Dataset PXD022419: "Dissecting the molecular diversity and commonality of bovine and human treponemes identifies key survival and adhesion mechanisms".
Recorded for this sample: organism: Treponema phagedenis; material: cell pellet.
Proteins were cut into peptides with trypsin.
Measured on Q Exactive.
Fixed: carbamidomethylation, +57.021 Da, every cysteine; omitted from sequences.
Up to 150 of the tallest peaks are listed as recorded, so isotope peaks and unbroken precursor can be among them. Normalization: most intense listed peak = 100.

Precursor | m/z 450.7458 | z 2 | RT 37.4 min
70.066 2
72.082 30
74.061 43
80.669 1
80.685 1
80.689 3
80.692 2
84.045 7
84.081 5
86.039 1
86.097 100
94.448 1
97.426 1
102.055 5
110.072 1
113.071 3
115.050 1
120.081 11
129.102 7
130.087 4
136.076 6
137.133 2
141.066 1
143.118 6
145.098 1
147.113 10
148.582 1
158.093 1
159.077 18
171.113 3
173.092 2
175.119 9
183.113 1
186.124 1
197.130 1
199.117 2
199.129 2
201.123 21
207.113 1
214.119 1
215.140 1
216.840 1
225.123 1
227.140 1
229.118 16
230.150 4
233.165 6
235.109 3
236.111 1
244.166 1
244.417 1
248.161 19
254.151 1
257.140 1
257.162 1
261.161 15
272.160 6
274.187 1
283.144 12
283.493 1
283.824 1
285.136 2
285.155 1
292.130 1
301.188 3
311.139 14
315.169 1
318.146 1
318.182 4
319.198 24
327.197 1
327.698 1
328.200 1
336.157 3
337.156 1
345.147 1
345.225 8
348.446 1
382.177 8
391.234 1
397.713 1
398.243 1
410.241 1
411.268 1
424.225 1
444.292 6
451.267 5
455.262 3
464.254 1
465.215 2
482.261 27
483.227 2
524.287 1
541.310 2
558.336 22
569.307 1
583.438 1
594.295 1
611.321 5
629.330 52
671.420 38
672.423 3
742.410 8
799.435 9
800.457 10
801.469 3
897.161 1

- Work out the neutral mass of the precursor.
  Subtract 1.00728 from the m/z and multiply the result by 2: 899.477 Da.

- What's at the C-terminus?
  Lysine, i.e. K.

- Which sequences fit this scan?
  TGIFYATK
Estimated confidence: firm, 99%

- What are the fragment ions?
  74.06 (a1), 84.08 (Imm-K-NH3), 86.10 (Imm-L/I), 120.08 (Imm-F), 129.10 (y1-H2O), 130.09 (y1-NH3), 136.08 (Imm-Y), 141.07 (b2-H2O), 143.12 (int(GI-CO)), 145.10 (int(AT-CO)), 147.11 (y1), 159.08 (b2), 171.11 (int(GI)), 173.09 (int(AT)), 207.11 (int(YA-CO)), 230.15 (y2-H2O), 233.17 (int(IF-CO)), 235.11 (int(YA)), 236.11 (int(YA) isotope), 244.17 (a3), 248.16 (y2), 254.15 (b3-H2O), 261.16 (int(IF)), 272.16 (b3), 283.14 (int(FY-CO)), 301.19 (y3-H2O), 311.14 (int(FY)), 315.17 (y5++), 318.15 (int(YAT-H2O)), 318.18 (int(GIF)), 319.20 (y3), 336.16 (int(YAT)), 382.18 (int(FYA)), 424.23 (int(IFY)), 464.25 (y4-H2O), 482.26 (y4), 483.23 (int(FYAT)), 611.32 (y5-H2O), 629.33 (y5), 742.41 (y6), 799.44 (y7)
Looks chimeric with: VEINVAVR, charge 2, m/z 450.27; its peaks: 175.12 (y1), 229.12 (b2), 274.19 (y2), 345.23 (y3), 444.29 (y4), 558.34 (y5), 671.42 (y6), 800.46 (y7)